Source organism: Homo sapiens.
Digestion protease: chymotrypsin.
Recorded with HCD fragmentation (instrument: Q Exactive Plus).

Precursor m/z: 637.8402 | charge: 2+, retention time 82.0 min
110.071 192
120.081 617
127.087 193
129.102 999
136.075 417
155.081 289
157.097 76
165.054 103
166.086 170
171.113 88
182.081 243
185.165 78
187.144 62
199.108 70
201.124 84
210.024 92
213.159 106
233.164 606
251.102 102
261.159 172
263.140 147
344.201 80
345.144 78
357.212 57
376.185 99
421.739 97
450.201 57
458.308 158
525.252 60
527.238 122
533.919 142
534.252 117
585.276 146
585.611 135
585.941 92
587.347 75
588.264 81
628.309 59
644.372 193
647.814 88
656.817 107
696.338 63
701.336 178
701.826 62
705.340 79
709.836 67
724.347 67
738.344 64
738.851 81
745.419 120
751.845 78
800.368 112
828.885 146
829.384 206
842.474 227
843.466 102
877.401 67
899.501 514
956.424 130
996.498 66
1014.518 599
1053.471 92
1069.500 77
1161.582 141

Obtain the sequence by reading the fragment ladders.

Neutral precursor mass: 1273.666 Da, from m/z 637.8402 at charge 2+.

y ions, from the C-terminus, starting at water plus a proton (19.018):
y 458.308: +439.290 = residues left unassigned
y 587.347: +129.039 = E
y 644.372: +57.025 = G
y 745.419: +101.047 = T
y 842.474: +97.055 = P
y 899.501: +57.027 = G
y 1014.518: +115.017 = D
y 1161.582: +147.064 = F
How far from the last y ion to MH+? 113.09 = L/I

The b-ion series, read from the N-terminus, with a start of 1.007 (one proton):
b2 261.159: +260.152 = a gap consistent with F + L/I
b3 376.185: +115.026 = D

Reading, N- to C-terminus: LFDGPTGE<439.290> (unresolved stretches are given as masses). Read L as L or I.

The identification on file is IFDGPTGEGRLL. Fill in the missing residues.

- GRLL: calculated 439.291, observed 439.290
The peptide's calculated mass is 1273.667 Da.

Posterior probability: 99%
Annotation: 120.08: Imm-F, 233.16: a2, 1014.52: y10, 899.50: y9, 842.47: y8, 644.37: y6, 261.16: b2, 458.31: y4, 1161.58: y11, 745.42: y7, 376.19: b3, 421.74: y8²⁺, 587.35: y5, 996.50: y10-H2O